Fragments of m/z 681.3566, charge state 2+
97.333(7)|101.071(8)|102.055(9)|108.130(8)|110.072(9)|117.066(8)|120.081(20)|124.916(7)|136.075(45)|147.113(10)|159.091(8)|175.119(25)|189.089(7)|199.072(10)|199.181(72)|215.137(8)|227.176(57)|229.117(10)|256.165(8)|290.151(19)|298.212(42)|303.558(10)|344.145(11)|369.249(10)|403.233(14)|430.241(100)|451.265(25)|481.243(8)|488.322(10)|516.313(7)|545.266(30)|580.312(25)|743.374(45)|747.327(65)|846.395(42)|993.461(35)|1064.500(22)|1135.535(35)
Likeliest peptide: LLAAFVSDN[Deamidated]GPTR
Confidence: very strong, 99%
Theoretical neutral mass: 1360.6987 Da | Precursor error: -0.0 ppm | Bond coverage: 8 of 12 | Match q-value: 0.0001 | Order not fixed by the main ion series: S7-D8, G10-T12
Matched peaks: 175.119 (y1), 430.241 (y4), 545.266 (y5), 747.327 (y7), 846.395 (y8), 993.461 (y9), 1064.500 (y10), 1135.535 (y11), 227.176 (b2), 298.212 (b3), 369.249 (b4), 516.313 (b5), 199.181 (a2), 488.322 (a5), 256.165 (int(LAA)), 290.151 (int(AAF)), 403.233 (int(LAAF)), 120.081 (imm(F))

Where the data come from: Organism of origin: Bos taurus. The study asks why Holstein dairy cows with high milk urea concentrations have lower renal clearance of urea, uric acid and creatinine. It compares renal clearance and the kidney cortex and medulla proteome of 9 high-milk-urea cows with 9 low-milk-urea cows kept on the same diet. Experimental condition: strain: German Holstein; material: kidney cortex and medulla; medium: total mixed ration, 15% crude protein. The digestion used trypsin. Analysis was carried out on Q Exactive HF.